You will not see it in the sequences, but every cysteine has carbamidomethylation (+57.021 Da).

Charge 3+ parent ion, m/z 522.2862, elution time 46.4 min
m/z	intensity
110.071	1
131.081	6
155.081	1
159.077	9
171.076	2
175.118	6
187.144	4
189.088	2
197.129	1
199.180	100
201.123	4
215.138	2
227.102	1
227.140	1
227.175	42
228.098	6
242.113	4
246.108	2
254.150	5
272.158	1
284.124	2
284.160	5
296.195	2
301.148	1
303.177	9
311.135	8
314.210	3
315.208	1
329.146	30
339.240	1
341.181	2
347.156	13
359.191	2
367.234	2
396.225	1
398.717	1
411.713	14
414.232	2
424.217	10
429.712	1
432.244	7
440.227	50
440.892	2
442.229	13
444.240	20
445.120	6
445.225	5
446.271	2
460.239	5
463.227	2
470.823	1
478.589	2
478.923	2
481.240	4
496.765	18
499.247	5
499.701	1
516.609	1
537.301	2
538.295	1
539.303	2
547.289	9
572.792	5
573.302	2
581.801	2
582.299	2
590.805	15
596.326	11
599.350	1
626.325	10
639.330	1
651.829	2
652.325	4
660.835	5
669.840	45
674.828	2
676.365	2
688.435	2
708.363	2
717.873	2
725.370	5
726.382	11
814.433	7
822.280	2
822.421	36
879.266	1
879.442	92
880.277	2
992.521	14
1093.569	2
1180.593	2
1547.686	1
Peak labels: 110.07 (imm(H)); 131.08 (internal SA-CO); 155.08 (internal GP); 159.08 (internal SA); 171.08 (internal ST-H2O); 175.12 (y1); 187.14 (internal TI-CO); 189.09 (internal ST); 197.13 (internal TI-H2O); 199.18 (a2); 201.12 (internal LS); 215.14 (internal TI); 227.10 (internal PE); 227.18 (b2); 228.10 (internal SAS-H2O); 246.11 (internal SAS); 254.15 (internal LSA-H2O); 272.16 (internal LSA); 284.12 (internal GPE); 296.20 (b3-H2O); 303.18 (y2); 314.21 (b3); 347.16 (internal SAST); 359.19 (internal LSAS); 367.23 (b4-H2O); 411.71 (y7++); 440.23 (y8++); 496.77 (y9++); 516.61 (parent-NH3+++); 539.30 (y4); 547.29 (y10++); 581.80 (y11-H2O++); 582.30 (y11-NH3++); 590.81 (y11++); 596.33 (y5); 626.33 (y12++); 660.84 (y13-H2O++); 669.84 (y13++); 717.87 (y14-NH3++); 725.37 (y6); 726.38 (y14++); 822.42 (y7); 879.44 (y8); 992.52 (y9); 1093.57 (y10); 1180.59 (y11)
Peptide matches:
- ILSASTIGPEGVHQR	99%
Mods: none
Theoretical neutral mass: 1563.8369 Da
Precursor error: -0.1 ppm
Explained intensity: 76%
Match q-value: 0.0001
Measured neutral mass: 1563.837 Da
Order taken from the database: V12-H13

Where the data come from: The sample material stems from Rattus norvegicus. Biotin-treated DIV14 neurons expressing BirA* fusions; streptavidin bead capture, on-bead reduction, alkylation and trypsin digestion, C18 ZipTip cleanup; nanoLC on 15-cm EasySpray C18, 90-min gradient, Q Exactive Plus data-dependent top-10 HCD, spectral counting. Sample details: strain: Sprague-Dawley; material: primary hippocampal neurons; extract: streptavidin pull-down of biotinylated proteins. Proteolysis was carried out with trypsin. Fragmentation = HCD.